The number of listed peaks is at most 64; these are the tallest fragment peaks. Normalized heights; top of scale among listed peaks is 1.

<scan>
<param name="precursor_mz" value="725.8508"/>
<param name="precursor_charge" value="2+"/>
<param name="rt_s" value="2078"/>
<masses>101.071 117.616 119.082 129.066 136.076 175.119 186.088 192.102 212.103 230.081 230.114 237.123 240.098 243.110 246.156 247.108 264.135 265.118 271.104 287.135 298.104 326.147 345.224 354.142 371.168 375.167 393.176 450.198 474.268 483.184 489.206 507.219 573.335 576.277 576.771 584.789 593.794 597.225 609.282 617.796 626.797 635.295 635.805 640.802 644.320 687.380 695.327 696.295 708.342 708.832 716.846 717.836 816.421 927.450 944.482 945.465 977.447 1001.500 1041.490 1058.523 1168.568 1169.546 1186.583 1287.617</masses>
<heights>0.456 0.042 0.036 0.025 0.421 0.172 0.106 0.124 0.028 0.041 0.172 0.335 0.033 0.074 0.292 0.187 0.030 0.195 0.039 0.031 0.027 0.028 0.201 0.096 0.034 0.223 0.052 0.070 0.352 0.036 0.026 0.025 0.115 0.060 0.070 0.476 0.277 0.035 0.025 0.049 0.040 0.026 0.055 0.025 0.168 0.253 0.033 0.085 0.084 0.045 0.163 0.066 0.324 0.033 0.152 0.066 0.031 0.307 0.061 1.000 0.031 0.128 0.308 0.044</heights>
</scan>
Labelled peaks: 101.07 is Q immonium, 136.08 is Y immonium, 175.12 is y1, 186.09 is QG internal, 212.10 is TQ-H2O internal, 230.11 is TQ internal, 237.12 is a2, 243.11 is QGG internal, 246.16 is y2, 247.11 is b2-H2O, 265.12 is b2, 287.14 is TQG internal, 345.22 is y3, 371.17 is QGGQ internal, 375.17 is b3-H2O, 393.18 is b3, 450.20 is b4, 474.27 is y4, 489.21 is b5-H2O, 507.22 is b5, 573.34 is y5, 584.79 is y11-H2O++, 593.79 is y11++, 635.81 is y12-NH3++, 644.32 is y12++, 687.38 is y6, 716.85 is parent-H2O++, 816.42 is y7, 927.45 is y8-NH3, 944.48 is y8, 1001.50 is y9, 1041.49 is y10-NH3, 1058.52 is y10, 1168.57 is y11-H2O, 1169.55 is y11-NH3, 1186.58 is y11
Sequence: YTQGGQENVEVAR
Estimated confidence: 0.99
PTMs: none
Error: +1.5 ppm
Share of listed intensity explained: 84%
Order taken from the database: none

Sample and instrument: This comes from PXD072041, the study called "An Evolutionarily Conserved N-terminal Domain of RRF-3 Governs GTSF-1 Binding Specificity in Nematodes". Species listed for the study: Caenorhabditis briggsae and Pristionchus pacificus. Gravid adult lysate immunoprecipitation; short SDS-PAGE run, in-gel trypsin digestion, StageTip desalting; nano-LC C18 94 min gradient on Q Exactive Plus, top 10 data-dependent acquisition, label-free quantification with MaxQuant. Sample details: material: whole animals (gravid adults); genotype: wild type; treatment: IgG control (rabbit IgG); time: adult; extract: immunoprecipitation. Proteolytic enzyme: trypsin. Spectra were recorded on Q Exactive Plus using HCD fragmentation.